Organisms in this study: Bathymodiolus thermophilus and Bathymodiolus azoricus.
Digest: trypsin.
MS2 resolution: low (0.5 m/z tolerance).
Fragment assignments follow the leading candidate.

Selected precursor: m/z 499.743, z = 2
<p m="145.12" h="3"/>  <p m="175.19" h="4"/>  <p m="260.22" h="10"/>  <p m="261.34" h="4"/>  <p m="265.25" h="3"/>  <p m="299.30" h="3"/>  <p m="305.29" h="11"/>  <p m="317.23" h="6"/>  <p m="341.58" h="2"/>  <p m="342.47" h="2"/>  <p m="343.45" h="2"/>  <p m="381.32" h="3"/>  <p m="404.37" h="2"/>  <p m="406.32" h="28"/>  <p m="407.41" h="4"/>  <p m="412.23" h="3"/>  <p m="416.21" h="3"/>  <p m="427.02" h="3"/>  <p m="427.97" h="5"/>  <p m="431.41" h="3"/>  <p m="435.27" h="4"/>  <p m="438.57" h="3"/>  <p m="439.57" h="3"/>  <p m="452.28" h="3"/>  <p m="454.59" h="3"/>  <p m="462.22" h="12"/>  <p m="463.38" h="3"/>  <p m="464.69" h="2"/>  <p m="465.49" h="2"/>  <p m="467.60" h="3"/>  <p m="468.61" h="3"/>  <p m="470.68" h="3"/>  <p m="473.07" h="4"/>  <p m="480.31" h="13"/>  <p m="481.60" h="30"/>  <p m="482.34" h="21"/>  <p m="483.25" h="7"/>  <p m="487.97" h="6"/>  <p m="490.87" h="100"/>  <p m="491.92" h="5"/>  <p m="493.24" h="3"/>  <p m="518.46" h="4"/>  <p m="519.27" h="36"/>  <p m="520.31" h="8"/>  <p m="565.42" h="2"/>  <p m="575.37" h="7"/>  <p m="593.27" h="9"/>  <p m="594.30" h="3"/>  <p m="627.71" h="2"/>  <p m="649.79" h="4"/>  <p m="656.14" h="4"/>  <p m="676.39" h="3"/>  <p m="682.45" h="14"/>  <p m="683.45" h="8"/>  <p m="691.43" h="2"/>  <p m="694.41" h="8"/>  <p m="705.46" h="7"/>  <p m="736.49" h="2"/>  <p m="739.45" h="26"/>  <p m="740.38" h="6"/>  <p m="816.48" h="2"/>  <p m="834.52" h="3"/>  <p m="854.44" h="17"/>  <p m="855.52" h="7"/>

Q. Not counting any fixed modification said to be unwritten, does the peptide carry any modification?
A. The answer is no.

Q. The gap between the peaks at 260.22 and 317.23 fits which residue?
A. For a gap of 57.01, the match is glycine (G), with residue mass 57.02.

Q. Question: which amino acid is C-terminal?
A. Lysine, written K.

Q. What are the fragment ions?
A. y3 +SAK 305.29, y4 +T 406.32, y5 +L 519.27, y6 +Y 682.45, y7 +G 739.45, y8 +D 854.44, b2 +SG 145.12, b3 +D 260.22, b4 +G 317.23, b5 +Y 480.31, b6 +L 593.27, b7 +T 694.41, b5-H2O 462.22, b6-H2O 575.37, b7-H2O 676.39, b9-H2O 834.52, a5 452.28, prec-H2O^2 490.87, y4 13C 407.41, b5-H2O 13C 463.38, y5 13C 520.31, b6 13C 594.30, y7 13C 740.38, y8 13C 855.52

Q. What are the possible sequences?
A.
* SGDGYLTSAK	confident